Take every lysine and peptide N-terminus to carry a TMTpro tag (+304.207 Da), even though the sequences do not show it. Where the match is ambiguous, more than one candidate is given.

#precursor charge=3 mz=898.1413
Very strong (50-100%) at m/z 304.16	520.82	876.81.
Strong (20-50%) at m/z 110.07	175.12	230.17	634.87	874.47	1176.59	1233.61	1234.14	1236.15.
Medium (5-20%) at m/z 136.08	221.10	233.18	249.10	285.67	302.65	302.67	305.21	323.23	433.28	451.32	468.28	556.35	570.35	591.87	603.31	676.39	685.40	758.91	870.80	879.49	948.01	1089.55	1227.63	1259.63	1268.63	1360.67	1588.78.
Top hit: KTSDVETM(+15.99)SSQSALALDER
Match confidence: 0.99
Elemental formula: C99[13C]14H192N26[15N]4O42S
Theoretical neutral mass: 2691.3882 Da
Mass error: +5.1 ppm
Share of listed intensity explained: 56%
Bonds covered: 10 of 18
Protein match: Microtubule-associated protein 1B (Map1b, P14873)
Protein positions: 1472-1490
Neutral mass: 2691.402 Da
Peak annotations:
175.12 y(1)
304.16 y(2)
305.21 intact tag
520.82 b(4)++
570.35 b(5)++
603.31 y(5)
634.87 b(6)++
676.39 b(7)-H2O++
685.40 b(7)++
758.91 b(8)++
874.47 y(8)
876.81 precursor-CH4SO+++
1089.55 y(10)
1176.59 y(11)
1259.63 y(12)-CH4SO
1360.67 y(13)-CH4SO
1588.78 y(15)-CH4SO

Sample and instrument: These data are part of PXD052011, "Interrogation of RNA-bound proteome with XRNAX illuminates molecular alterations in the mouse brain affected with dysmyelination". This sample is of Mus musculus origin. Experimental condition: material: whole brain. The enzyme used for digestion was trypsin. Acquired on Q Exactive HF-X with HCD.